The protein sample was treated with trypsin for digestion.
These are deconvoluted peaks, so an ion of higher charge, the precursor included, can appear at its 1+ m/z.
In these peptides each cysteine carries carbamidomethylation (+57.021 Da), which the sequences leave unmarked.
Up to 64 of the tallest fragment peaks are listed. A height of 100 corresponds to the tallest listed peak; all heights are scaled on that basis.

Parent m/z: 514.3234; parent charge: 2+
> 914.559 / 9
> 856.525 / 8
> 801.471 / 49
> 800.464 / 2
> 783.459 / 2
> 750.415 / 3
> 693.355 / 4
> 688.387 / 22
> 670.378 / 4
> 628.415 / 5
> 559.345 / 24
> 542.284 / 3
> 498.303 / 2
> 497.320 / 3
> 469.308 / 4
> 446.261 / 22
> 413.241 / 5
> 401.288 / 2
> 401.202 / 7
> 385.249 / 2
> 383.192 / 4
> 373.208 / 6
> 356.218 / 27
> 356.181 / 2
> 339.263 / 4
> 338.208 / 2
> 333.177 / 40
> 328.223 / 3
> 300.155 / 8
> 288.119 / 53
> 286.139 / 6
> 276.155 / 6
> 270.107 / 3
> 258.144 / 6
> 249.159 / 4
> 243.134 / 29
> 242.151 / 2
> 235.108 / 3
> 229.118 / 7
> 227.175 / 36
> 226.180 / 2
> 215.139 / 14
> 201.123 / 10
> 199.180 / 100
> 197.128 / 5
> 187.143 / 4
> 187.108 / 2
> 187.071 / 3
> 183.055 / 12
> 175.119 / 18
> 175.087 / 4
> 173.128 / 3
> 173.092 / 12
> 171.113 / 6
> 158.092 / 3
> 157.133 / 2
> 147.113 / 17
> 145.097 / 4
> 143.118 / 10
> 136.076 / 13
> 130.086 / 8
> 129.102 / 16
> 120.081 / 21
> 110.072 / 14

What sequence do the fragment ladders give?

Precursor: m/z 514.3234; charge: 2+; neutral mass: 1026.632 Da.

y series | from C-terminus | start H2O + H+ (19.018):
y1 147.113: +128.095 = K
y2 276.155: +129.042 = E
y3 333.177: +57.022 = G
y4 446.261: +113.084 = L/I
y5 559.345: +113.084 = L/I
y6 688.387: +129.042 = E
y7 801.471: +113.084 = L/I
y8 914.559: +113.088 = L/I
What remains between the final y ion and the whole peptide (MH+)? 113.08 = L/I

The peptide matched here is LLLELIGEK; its mass is calculated as 1026.632 Da. The ladders do not distinguish L from I.

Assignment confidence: 99%
Fragment assignments:
y(1)	147.113
y(2)	276.155
y(3)	333.177
y(4)	446.261
y(5)	559.345
y(6)	688.387
y(7)	801.471
y(8)	914.559
b(2)	227.175
y(1)-H2O	129.102
y(1)-NH3	130.086
y(2)-H2O	258.144
y(6)-H2O	670.378
y(7)-H2O	783.459
a(2)	199.180
internal IG-CO	143.118
internal IG	171.113
internal GE	187.071
internal LE-CO	215.139
internal LE	243.134
internal IGE	300.155
internal LLE-H2O	338.208
internal LLE	356.218
internal ELIG	413.241